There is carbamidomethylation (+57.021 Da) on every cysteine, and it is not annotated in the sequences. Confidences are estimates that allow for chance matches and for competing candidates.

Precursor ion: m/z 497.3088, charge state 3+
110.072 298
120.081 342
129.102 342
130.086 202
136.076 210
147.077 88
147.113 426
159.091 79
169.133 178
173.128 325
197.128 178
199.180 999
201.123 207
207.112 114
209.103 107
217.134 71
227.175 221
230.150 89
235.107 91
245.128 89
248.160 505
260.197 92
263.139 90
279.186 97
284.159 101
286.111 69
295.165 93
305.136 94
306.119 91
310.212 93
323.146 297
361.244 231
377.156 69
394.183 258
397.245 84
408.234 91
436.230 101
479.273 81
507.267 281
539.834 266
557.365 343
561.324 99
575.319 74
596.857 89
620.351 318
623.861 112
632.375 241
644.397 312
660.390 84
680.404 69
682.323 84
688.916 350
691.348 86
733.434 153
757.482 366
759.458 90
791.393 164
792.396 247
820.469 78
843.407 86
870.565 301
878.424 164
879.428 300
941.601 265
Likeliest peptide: ILANHAILSPVITK, probability 99%
Formula: C69H120N18O18; Calculated monoisotopic mass: 1488.9028 Da; Backbone bonds with an ion: 12 of 13; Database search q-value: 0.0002; From protein: Glycosyl transferase family 1 domain-containing protein (PLOB_00045706, A0ABN8N6B5); Location: 126-139; Organism: Porites lobata; Measured neutral mass: 1488.905 Da
Fragment assignments: Imm-H at 110.072, y1-H2O at 129.102, y1-NH3 at 130.086, y1 at 147.113, internal PV-CO at 169.133, internal LS-CO at 173.128, internal PV at 197.128, a2 at 199.180, internal LS at 201.123, internal HA at 209.103, b2 at 227.175, y2-H2O at 230.150, y2 at 248.160, y5++ at 279.186, internal SPV at 284.159, internal PVI at 310.212, internal ANH at 323.146, y3 at 361.244, internal ANHA at 394.183, internal LSPV at 397.245, internal LANH at 436.230, y10++ at 539.834, y5 at 557.365, y11++ at 596.857, b6 at 620.351, y12-NH3++ at 623.861, y12++ at 632.375, y6 at 644.397, y13-NH3++ at 680.404, y13++ at 688.916, b7 at 733.434, y7 at 757.482, y8 at 870.565, y9 at 941.601

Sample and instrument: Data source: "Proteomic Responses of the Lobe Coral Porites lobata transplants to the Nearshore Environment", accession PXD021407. Species sampled: Porites lobata. Sample details: material: coral fragment; extract: host S9 post-mitochondrial protein fraction, tryptic digest. Proteins were cut into peptides with trypsin. Setup: Q Exactive, HCD.